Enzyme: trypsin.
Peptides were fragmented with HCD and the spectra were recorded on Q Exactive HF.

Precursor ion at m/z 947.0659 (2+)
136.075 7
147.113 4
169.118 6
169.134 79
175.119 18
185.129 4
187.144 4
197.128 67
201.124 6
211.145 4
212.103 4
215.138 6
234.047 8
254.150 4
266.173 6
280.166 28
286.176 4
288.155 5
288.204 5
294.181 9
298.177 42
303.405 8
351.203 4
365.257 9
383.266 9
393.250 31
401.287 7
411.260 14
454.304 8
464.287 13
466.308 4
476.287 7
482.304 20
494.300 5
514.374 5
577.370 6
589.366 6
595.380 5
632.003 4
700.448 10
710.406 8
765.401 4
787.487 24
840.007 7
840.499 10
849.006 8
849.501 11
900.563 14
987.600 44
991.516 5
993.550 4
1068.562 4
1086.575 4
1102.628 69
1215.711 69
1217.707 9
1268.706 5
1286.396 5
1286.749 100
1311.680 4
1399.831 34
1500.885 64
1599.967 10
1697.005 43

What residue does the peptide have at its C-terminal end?
Arginine, i.e. R.

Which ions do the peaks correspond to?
{"175.119": "y1", "288.204": "y2", "401.287": "y3", "514.374": "y4", "700.448": "y5", "787.487": "y6", "900.563": "y7", "987.600": "y8", "1102.628": "y9", "1215.711": "y10", "1286.749": "y11", "1399.831": "y12", "1500.885": "y13", "1697.005": "y15", "849.006": "y15^2+", "197.128": "b2", "294.181": "b3", "393.250": "b4", "494.300": "b5", "840.007": "y15-18^2+", "840.499": "y15-17^2+", "476.287": "b5-18", "589.366": "b6-18", "169.134": "a2", "365.257": "a4", "185.129": "int IA", "187.144": "int TI-28", "201.124": "int VT", "215.138": "int TI", "280.166": "int PVT-18", "286.176": "int TIA", "288.155": "int SLS", "298.177": "int PVT", "411.260": "int PVTI", "595.380": "int PVTIAL", "849.501": "y15^2+ iso1"}

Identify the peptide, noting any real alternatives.
PVPVTIALDSLSWLLLR
Confidence: 0.99

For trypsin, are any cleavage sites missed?
The peptide contains none.

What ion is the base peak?
mz=1286.749; ion=y11; description=the last 11 residues (ALDSLSWLLLR), charge 1+

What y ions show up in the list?
y1, y2, y3, y4, y5, y6, y7, y8, y9, y10, y11, y12, y13 and y15.

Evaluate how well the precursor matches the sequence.
Theoretical m/z = 947.0640, thus error = +2.0 ppm.